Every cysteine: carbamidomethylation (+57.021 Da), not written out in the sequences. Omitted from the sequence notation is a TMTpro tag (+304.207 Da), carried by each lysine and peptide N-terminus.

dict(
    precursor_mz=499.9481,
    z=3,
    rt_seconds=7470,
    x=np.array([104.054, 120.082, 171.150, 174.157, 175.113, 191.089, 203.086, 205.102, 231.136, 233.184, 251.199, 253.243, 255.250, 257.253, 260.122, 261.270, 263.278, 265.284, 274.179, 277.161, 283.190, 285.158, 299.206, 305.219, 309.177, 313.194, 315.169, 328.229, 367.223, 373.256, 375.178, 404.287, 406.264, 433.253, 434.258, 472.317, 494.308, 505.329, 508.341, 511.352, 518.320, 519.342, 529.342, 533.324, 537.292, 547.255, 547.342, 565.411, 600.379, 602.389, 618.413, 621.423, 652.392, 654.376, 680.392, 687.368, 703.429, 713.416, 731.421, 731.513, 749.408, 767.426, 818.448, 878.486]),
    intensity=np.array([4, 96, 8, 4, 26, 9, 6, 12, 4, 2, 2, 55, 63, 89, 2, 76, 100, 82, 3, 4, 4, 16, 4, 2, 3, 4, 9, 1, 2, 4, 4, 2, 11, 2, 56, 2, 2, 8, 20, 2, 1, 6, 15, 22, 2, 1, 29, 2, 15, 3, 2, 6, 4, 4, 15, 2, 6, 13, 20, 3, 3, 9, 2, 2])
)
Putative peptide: EVFSMAGVVVR
P(correct): 99%
PTMs: only the fixed ones | Formula: C61[13C]7H113N15[15N]2O18S | Error: -8.1 ppm | Intensity explained: 29% | Backbone bonds with an ion: 8 of 10 | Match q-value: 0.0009 | Neutral mass: 1496.822 Da | Order not shown by the fragments: V9-R11
Identified fragments:
imm F	120.082
b1	434.258
b2	533.324
y7	731.421
b3	680.392
y5	529.342
y6	600.379
a1	406.264
b4	767.426
a2	505.329
y3	373.256
a3	652.392
imm M	104.054
b4-H2O	749.408
y4	472.317
y8	818.448

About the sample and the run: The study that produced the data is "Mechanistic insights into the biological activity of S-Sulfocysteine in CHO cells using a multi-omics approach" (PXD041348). Sample: Cricetulus griseus. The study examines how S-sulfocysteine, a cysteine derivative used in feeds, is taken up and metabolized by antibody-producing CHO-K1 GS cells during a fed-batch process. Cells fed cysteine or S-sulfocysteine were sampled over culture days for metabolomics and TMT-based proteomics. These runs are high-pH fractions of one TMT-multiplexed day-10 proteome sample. Sample details: run type: fraction series; strain: CHO-K1 GS; material: cells; extract: tryptic peptides, high pH reversed-phase fraction; fraction: fraction 4. The protease used was trypsin. The instrument in this experiment was timsTOF Pro.